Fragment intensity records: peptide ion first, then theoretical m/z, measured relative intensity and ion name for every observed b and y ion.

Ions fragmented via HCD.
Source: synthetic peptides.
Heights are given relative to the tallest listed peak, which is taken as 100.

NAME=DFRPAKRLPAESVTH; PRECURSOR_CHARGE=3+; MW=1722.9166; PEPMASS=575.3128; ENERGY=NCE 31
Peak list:
- 156.077 100 y1+
- 257.124 20 y2+
- 419.204 5 b3+
- 436.248 5 b7++
- 569.322 25 y10++
- 641.357 10 b11++
- 653.367 10 y12++
- 684.873 10 b12++
- 734.407 25 b13++
- 784.931 60 b14++

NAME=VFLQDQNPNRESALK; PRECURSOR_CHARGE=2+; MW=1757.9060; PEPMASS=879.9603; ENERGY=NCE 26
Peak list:
- 247.144 50 b2+
- 756.892 100 y13++
- 914.505 100 y8+
- 1156.607 100 y10+
- 1499.724 50 b13+

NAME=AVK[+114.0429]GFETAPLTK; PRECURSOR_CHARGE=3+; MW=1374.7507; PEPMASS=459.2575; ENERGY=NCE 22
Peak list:
- 147.113 4 y1+
- 171.113 18 b2+
- 229.652 22 y4++
- 248.160 8 y2+
- 265.171 6 y5++
- 309.174 3 b5++
- 315.695 10 y6++
- 361.245 4 y3+
- 373.695 12 b6++
- 380.216 2 y7++
- 413.251 7 b3+
- 424.219 10 b7++
- 453.750 1 y8++
- 458.297 100 y4+
- 459.738 7 b8++
- 470.272 2 b4+
- 529.334 30 y5+
- 603.330 56 y10++
- 617.341 16 b5+
- 630.382 69 y6+
- 652.864 4 y11++
- 746.383 14 b6+
- 759.425 17 y7+
- 847.431 8 b7+
- 906.493 1 y8+
- 918.468 4 b8+
- 963.515 2 y9+

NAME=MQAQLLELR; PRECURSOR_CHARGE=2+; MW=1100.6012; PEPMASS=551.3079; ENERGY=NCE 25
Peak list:
- 175.119 5 y1+
- 260.106 54 b2+
- 288.203 10 y2+
- 331.143 15 b3+
- 417.246 12 y3+
- 459.202 5 b4+
- 485.788 7 y8++
- 530.330 20 y4+
- 572.286 5 b5+
- 643.414 22 y5+
- 685.370 2 b6+
- 771.472 24 y6+
- 814.413 2 b7+
- 842.509 100 y7+
- 970.568 9 y8+

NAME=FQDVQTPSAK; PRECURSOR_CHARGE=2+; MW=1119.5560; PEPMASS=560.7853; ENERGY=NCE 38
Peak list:
- 147.113 12 y1+
- 218.150 14 y2+
- 276.134 18 b2+
- 305.182 13 y3+
- 391.161 18 b3+
- 402.235 100 y4+
- 503.282 26 y5+
- 631.341 11 y6+
- 730.409 12 y7+
- 845.436 34 y8+
- 973.495 3 y9+

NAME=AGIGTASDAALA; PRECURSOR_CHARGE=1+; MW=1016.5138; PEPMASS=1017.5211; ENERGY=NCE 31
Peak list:
- 242.150 22 b3+
- 400.219 42 b5+
- 471.256 58 b6+
- 558.288 33 b7+
- 673.315 85 b8+
- 744.352 75 b9+
- 815.389 100 b10+
- 928.473 25 b11+

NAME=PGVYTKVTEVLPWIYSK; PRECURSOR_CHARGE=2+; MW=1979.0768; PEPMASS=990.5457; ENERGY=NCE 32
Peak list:
- 147.113 20 y1+
- 155.081 34 b2+
- 234.145 39 y2+
- 254.150 71 b3+
- 397.208 96 y3+
- 417.213 25 b4+
- 510.292 31 y4+
- 518.261 16 b5+
- 537.795 3 b10++
- 594.337 7 b11++
- 642.864 13 b12++
- 646.356 31 b6+
- 696.372 7 y5+
- 735.903 8 b13++
- 745.424 20 b7+
- 792.445 4 b14++
- 793.424 100 y6+
- 846.472 9 b8+
- 863.974 2 y14++
- 906.508 23 y7+
- 917.493 2 b16++
- 975.515 12 b9+
- 1005.577 9 y8+
- 1074.583 25 b10+
- 1134.619 10 y9+
- 1187.667 39 b11+
- 1235.667 27 y10+
- 1334.735 19 y11+
- 1462.830 9 y12+
- 1470.799 7 b13+
- 1563.878 7 y13+
- 1583.883 5 b14+

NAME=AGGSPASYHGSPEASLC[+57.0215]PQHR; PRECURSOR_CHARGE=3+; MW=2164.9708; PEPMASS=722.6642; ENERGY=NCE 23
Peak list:
- 273.119 20 b4+
- 537.289 30 y4+
- 597.788 10 y10++
- 669.815 20 y12++
- 678.794 10 b15++
- 697.320 30 y5+
- 738.344 20 y13++
- 815.352 20 b17++
- 947.437 100 y17++

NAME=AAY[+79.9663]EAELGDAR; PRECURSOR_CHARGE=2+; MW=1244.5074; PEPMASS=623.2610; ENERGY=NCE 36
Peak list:
- 143.081 18 b2+
- 175.119 15 y1+
- 246.156 100 y2+
- 361.183 5 y3+
- 386.111 41 b3+
- 418.204 25 y4+
- 515.154 18 b4+
- 531.289 37 y5+
- 586.191 4 b5+
- 660.331 36 y6+
- 731.368 56 y7+
- 860.411 35 y8+
- 1103.441 25 y9+

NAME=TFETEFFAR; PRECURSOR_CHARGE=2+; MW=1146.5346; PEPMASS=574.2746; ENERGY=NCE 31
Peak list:
- 175.119 7 y1+
- 246.156 7 y2+
- 249.123 48 b2+
- 378.166 10 b3+
- 393.224 11 y3+
- 479.214 2 b4+
- 523.751 2 y8++
- 540.293 24 y4+
- 669.336 21 y5+
- 770.383 59 y6+
- 899.426 100 y7+
- 1046.494 5 y8+

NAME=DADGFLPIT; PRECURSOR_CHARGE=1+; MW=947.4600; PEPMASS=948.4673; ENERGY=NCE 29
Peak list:
- 233.150 5 y2+
- 330.202 100 y3+
- 359.120 7 b4+
- 443.286 28 y4+
- 506.188 50 b5+
- 619.272 54 b6+
- 716.325 9 b7+
- 829.409 9 b8+

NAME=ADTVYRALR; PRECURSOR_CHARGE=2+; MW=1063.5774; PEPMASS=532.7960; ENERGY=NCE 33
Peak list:
- 175.119 32 y1+
- 187.071 6 b2+
- 288.119 10 b3+
- 288.203 3 y2+
- 359.240 4 y3+
- 387.187 2 b4+
- 389.240 3 y6++
- 439.764 100 y7++
- 497.277 2 y8++
- 678.405 2 y5+
- 706.352 2 b6+
- 890.473 9 b8+